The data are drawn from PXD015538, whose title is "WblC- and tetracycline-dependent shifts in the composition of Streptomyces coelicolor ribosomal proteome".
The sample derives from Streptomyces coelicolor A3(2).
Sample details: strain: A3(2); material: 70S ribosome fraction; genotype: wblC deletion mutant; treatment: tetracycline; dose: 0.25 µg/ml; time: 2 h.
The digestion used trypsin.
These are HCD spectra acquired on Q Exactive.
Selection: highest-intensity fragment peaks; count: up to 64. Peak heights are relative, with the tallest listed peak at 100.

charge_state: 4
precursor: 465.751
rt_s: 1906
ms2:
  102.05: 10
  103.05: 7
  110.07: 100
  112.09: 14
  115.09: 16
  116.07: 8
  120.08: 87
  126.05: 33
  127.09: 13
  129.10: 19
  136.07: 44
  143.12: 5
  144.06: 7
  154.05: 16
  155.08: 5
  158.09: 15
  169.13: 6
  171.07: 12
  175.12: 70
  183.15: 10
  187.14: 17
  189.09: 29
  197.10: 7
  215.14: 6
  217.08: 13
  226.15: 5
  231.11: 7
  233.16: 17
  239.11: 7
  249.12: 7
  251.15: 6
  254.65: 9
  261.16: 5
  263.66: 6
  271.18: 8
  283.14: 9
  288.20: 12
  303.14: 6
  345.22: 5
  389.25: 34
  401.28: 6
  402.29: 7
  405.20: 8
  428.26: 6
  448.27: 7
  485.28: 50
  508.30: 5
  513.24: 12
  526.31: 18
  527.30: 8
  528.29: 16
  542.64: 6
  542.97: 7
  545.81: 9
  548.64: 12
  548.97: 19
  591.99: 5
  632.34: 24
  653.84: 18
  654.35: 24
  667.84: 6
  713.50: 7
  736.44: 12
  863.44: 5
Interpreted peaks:
110.07 imm. H
120.08 imm. F
175.12 y1
136.07 imm. Y
389.25 y3
189.09 a2
548.97 y13(3+)+i
526.31 y4
187.14 internal TL-CO
158.09 y1-NH3
112.09 imm. R-NH3
217.08 b2
736.44 y6
513.24 b8(2+)
548.64 y13(3+)
288.20 y2
102.05 imm. E
254.65 y4-H2O(2+)
271.18 y2-NH3
239.11 internal HT
263.66 y4(2+)
251.15 internal LH
667.84 b11(2+)
215.14 internal TL
508.30 y4-H2O
Peptide candidates:
1. SEFYREGRVPLHTLR | 99%
Modified residues: none; Calculated mass: 1858.9802 Da; Bond coverage: 7 of 14; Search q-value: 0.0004; Source protein: Small ribosomal subunit protein uS3 (rpsC, Q9L0D4); Protein positions: 164-178; Species: Streptomyces coelicolor; Measured neutral mass: 1858.975 Da; Order not fixed by the main ion series: S1-E2, F3-R8, P10-L11